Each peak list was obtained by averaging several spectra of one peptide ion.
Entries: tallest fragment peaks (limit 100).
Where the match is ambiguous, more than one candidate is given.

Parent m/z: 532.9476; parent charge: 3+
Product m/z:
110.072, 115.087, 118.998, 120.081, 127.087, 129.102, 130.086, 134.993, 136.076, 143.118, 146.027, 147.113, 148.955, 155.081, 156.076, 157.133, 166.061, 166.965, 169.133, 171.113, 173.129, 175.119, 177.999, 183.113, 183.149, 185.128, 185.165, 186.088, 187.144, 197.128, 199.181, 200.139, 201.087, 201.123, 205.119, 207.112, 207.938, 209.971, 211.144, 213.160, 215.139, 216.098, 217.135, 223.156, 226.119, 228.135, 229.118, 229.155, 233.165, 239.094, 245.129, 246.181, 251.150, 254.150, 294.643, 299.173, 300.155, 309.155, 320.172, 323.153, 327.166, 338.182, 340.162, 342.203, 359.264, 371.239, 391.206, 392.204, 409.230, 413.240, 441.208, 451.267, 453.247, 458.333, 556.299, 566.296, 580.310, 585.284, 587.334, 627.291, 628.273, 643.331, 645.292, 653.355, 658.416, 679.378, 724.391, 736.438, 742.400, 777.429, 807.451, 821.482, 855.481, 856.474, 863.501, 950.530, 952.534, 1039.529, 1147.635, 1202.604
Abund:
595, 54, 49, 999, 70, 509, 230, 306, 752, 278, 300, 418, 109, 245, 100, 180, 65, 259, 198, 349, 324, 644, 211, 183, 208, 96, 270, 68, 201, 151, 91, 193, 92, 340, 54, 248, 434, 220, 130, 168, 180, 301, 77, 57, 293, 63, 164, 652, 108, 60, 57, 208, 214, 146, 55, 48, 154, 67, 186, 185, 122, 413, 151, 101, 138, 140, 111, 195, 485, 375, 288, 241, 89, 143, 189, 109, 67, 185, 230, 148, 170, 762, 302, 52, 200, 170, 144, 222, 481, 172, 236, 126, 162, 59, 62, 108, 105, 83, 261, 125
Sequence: PQTNFGPLVSFPHR
Confidence: 0.99
Mods: none
Chemical formula: C74H109N21O19
Theoretical neutral mass: 1595.8209 Da
Protein: Betaine aldehyde dehydrogenase (betB, P17445)
Explained peaks: 175.119 is y1+; 409.230 is y3+; 205.119 is y3++; 556.299 is y4+; 643.331 is y5+; 742.400 is y6+; 855.481 is y7+; 952.534 is y8+; 226.119 is b2+; 327.166 is b3+; 441.208 is b4+; 392.204 is y3-NH3+; 724.391 is y6-H2O+; 309.155 is b3-H2O+; 627.291 is b6-H2O+; 628.273 is b6-NH3+; 299.173 is a3+; 110.072 is imm. H; 120.081 is imm. F; 856.474 is y7+ 13C

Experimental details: The sample comes from Escherichia coli. MS2 fragmentation method: HCD.